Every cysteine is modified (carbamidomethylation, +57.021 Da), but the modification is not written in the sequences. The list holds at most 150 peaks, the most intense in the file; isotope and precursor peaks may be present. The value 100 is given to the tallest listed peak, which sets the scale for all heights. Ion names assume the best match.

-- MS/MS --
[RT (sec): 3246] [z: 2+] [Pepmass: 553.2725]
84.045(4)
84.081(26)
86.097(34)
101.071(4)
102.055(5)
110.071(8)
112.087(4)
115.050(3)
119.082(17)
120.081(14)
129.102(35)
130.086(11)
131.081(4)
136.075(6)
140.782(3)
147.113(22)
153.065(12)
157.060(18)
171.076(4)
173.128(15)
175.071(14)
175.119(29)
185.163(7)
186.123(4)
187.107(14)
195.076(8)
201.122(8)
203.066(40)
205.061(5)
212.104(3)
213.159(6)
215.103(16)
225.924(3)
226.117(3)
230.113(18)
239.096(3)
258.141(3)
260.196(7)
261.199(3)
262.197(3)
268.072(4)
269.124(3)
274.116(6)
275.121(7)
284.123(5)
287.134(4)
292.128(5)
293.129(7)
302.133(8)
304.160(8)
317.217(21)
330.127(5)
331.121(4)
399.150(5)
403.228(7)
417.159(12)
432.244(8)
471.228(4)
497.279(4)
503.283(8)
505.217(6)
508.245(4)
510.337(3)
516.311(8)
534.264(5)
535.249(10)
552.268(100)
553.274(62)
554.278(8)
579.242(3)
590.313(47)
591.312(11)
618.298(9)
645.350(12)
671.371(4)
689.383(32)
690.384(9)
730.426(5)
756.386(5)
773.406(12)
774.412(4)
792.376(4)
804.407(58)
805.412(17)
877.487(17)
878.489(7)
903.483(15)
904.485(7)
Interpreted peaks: y1 (147.113), y2 (260.196), y3 (317.217), y4 (432.244), y5 (503.283), y6 (590.313), y7 (689.383), y8 (804.407), y9 (903.483), b2 (203.066), b3 (302.133), b4 (417.159), y1-H2O (129.102), y1-NH3 (130.086), y7-H2O (671.371), b3-H2O (284.123), b4-H2O (399.150), a2 (175.071), p^2+ (553.274), int. VS (187.107), int. DV (215.103), int. DVD (330.127), imm K-NH3 (84.081), imm L/I (86.097), y6 isotope (591.312), y7 isotope (690.384), y8 isotope (805.412), y9 isotope (904.485)
First choice: SDVDVSADGLK [99%]
Formula: C45H76N12O20 | Intensity explained: 52% | Protein match: Peptidoglycan glycosyltransferase (Penicillin-binding proteins 1A and 1B) (BATR1942_09020, A0ABN3ZBA4) | Organism: Bacillus atrophaeus | Neutral mass: 1104.530 Da | Residues whose order the peaks leave open: S1-D2

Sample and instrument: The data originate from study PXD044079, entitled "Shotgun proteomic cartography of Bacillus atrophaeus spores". The sample material stems from Bacillus atrophaeus ATCC 9372. Sample details: strain: ATCC 9372; material: spores; extract: SDS-PAGE single band, trypsin digest. For digestion, trypsin was used. The instrument used was Q Exactive HF.